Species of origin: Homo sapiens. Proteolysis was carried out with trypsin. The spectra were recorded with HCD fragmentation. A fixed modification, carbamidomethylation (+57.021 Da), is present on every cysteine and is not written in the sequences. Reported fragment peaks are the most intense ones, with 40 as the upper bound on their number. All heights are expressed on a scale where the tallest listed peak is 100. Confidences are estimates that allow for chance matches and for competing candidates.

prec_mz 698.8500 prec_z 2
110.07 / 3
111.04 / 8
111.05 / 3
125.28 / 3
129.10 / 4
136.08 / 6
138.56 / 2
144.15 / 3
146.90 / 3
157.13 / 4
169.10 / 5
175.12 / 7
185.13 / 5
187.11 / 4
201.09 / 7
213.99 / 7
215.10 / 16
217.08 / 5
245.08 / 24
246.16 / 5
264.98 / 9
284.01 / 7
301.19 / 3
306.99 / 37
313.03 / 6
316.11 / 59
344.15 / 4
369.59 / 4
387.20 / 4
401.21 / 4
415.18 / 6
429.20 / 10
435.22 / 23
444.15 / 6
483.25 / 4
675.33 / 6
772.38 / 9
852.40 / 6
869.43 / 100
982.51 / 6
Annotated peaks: internal-AL-CO = 157.13, y1 = 175.12, internal-AL = 185.13, a2 = 187.11, internal-EA = 201.09, b2 = 215.10, internal-DE-CO = 217.08, internal-DE = 245.08, y2 = 246.16, internal-DEA = 316.11, b3 = 344.15, b4 = 415.18, internal-DEAL = 429.20, y7++ = 435.22, y8-NH3++ = 483.25, y6 = 772.38, y7-NH3 = 852.40, y7 = 869.43, y8 = 982.51
Top candidate: VDEALPPNWEAR [almost certain]
Monoisotopic mass: 1395.6783 Da
Explained intensity: 70%
Bonds covered: 7 of 11
Protein match: E3 ubiquitin-protein ligase HECW2 (HECW2, Q9P2P5)
Organism: Homo sapiens